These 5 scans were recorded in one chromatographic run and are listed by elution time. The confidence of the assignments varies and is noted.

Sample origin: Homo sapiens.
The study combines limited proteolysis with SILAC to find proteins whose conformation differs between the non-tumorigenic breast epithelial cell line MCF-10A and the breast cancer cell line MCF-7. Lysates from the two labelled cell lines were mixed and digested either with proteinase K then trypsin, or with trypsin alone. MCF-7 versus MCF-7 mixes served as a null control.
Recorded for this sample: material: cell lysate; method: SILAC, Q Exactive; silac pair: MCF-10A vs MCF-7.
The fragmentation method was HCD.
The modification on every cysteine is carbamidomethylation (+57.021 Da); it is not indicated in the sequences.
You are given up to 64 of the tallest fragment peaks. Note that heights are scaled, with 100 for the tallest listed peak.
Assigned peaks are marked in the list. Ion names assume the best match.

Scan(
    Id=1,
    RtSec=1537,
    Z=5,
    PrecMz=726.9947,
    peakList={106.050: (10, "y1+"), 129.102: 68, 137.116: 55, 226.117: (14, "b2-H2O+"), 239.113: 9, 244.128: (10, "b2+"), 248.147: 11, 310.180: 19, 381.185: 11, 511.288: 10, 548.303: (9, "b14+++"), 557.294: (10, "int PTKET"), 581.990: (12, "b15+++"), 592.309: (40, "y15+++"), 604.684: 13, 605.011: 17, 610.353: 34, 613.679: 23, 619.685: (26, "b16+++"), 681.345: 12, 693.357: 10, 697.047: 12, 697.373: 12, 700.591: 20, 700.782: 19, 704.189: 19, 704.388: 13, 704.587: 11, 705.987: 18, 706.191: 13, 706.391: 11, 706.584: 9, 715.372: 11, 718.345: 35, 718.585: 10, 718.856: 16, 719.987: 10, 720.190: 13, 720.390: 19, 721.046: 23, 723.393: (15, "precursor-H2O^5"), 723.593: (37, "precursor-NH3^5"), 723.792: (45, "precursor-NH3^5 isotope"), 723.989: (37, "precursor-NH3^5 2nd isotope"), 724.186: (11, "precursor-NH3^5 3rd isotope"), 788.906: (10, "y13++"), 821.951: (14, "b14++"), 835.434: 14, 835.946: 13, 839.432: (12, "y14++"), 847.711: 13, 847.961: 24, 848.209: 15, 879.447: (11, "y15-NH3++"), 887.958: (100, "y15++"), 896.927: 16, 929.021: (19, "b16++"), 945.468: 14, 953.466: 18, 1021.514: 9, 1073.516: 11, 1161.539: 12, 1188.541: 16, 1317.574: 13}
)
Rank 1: DKAKLKKTETQEKNTLPTKETIEQEKRSEIS
ID confidence: uncertain

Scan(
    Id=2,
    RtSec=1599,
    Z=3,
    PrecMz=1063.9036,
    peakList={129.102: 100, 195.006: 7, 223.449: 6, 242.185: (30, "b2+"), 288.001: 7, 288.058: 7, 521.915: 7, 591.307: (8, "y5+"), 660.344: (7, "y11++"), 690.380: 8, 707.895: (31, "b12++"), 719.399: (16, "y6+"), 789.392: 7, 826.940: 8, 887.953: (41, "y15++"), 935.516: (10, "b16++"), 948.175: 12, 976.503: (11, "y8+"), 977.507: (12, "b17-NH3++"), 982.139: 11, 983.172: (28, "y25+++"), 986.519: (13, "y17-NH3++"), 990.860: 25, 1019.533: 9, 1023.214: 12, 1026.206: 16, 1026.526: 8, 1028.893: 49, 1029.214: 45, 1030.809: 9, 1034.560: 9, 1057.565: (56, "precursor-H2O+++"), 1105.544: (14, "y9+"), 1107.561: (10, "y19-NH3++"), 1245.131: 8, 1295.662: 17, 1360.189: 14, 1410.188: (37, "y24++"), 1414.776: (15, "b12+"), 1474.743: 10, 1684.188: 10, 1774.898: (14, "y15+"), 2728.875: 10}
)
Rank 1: LKKTETQEKNTLPTKETIEQEKRSEIS isolated at M+1
ID confidence: probable
Modified residues: none
Share of listed intensity explained: 45%

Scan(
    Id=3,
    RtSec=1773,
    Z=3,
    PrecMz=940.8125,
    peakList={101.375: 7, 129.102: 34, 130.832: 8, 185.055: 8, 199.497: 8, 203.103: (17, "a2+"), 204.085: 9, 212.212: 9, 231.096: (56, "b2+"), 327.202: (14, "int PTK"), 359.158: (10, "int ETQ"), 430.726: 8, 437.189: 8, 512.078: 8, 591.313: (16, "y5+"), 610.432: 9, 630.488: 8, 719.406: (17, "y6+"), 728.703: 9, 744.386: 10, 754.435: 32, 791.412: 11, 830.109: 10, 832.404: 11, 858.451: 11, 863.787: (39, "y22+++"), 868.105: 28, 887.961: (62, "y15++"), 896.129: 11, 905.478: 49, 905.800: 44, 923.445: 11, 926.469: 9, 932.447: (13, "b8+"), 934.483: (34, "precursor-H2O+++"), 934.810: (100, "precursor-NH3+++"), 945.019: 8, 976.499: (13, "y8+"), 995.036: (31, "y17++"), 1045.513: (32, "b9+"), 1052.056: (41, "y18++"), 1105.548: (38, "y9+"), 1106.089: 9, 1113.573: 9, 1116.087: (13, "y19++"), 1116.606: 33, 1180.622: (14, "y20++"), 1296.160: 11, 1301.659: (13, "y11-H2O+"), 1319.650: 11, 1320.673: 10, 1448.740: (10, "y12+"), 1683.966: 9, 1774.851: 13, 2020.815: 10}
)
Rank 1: TETQEKNTLPTKETIEQEKRSEIS isolated at M+1
ID confidence: probable
Modified residues: none
Share of listed intensity explained: 54%

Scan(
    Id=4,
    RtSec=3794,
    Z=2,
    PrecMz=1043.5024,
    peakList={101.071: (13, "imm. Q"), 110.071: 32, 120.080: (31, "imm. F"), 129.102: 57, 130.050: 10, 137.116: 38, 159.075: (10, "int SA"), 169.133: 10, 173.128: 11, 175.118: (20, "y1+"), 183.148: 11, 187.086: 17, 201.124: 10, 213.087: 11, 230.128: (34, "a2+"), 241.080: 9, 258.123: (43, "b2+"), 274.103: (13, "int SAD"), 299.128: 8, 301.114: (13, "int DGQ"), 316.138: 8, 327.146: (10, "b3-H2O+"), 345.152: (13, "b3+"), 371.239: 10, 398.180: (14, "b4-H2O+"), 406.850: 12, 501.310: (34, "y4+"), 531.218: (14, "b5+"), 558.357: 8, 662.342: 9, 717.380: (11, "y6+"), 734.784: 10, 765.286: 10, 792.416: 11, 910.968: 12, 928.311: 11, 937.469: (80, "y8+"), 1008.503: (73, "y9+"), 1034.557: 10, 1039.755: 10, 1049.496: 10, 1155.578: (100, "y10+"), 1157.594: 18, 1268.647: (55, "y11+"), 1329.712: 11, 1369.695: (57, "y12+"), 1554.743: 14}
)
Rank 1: AWSADGQTLFAGYTDNLVR isolated at M+1
ID confidence: probable
Modified residues: none
Share of listed intensity explained: 62%

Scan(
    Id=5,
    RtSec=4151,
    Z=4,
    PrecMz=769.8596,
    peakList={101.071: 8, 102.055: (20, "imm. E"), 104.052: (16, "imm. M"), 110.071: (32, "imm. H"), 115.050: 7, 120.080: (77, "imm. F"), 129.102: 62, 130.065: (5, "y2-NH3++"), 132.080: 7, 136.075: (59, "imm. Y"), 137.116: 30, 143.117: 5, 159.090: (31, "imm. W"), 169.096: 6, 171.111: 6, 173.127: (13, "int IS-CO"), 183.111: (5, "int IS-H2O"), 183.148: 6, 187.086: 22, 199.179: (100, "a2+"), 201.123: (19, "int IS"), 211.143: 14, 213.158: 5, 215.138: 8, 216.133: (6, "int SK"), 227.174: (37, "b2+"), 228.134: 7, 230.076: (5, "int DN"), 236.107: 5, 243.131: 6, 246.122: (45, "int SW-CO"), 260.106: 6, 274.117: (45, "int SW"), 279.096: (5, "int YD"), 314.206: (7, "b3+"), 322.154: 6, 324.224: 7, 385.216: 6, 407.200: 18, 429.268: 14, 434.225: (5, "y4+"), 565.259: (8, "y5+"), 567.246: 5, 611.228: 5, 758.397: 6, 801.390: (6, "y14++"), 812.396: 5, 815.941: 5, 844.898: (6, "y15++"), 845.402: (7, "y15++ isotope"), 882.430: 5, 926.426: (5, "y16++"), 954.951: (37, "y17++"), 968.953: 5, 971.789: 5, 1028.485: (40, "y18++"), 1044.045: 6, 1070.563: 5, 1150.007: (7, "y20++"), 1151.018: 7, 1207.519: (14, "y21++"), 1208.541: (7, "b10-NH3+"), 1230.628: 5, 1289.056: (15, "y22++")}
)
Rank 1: LISWYDNEFGYSN(+0.98)RVVDLMAHMASKE
ID confidence: probable
Modified residues: deamidation on N13
Precursor mass error: -0.4 ppm
Share of listed intensity explained: 68%